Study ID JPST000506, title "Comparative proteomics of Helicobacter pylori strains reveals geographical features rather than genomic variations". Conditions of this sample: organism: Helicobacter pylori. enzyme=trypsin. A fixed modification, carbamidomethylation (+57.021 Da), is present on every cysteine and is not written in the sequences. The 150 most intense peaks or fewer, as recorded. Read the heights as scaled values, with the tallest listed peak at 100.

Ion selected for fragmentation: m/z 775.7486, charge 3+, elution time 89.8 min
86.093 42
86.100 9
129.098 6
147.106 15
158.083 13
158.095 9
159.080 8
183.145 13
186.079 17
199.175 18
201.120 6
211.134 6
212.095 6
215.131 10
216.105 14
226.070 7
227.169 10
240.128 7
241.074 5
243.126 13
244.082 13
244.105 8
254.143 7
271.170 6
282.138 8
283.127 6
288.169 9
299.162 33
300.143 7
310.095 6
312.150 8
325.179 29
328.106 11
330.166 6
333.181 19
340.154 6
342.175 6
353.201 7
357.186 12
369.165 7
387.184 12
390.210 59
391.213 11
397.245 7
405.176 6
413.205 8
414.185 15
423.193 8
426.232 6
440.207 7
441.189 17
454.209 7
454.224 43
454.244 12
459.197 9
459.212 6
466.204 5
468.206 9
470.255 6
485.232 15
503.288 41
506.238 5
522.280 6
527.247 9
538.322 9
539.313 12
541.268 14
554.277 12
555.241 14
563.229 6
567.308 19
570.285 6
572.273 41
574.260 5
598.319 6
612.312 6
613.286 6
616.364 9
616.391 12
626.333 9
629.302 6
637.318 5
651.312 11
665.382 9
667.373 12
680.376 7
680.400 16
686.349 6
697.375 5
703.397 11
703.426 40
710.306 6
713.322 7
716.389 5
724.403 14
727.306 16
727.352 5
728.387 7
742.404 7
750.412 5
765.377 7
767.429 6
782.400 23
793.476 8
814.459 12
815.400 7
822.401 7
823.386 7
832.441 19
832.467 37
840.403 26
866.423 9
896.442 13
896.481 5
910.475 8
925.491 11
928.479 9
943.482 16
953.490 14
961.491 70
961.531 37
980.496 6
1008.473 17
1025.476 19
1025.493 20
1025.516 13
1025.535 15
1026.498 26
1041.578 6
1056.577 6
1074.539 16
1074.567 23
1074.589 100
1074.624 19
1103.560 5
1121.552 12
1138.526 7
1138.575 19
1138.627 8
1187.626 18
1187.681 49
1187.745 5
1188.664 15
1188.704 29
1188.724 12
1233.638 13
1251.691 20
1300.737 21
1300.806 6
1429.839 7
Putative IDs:
#1 NALDASPINEILIEESLLGWK [0.99]
Mods: none
Molecular formula: C105H169N25O34
Explained intensity: 37%
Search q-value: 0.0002
Peak annotations: [(390.210, "y3"), (503.288, "y4"), (616.391, "y5"), (703.426, "y6"), (832.467, "y7"), (961.491, "y8"), (1074.589, "y9"), (1187.681, "y10"), (1300.737, "y11"), (485.232, "b5"), (572.273, "b6"), (782.400, "b8"), (896.442, "b9"), (1025.493, "b10"), (1138.575, "b11"), (814.459, "y7-H2O"), (943.482, "y8-H2O"), (1056.577, "y9-H2O"), (468.206, "b5-NH3"), (555.241, "b6-NH3"), (651.312, "b7-H2O"), (765.377, "b8-NH3"), (1008.473, "b10-NH3"), (1121.552, "b11-NH3"), (1233.638, "b12-H2O"), (158.095, "a2"), (330.166, "ESL internal"), (459.212, "IEES internal"), (680.400, "PINEIL internal"), (391.213, "y3+i"), (1026.498, "b10+i")]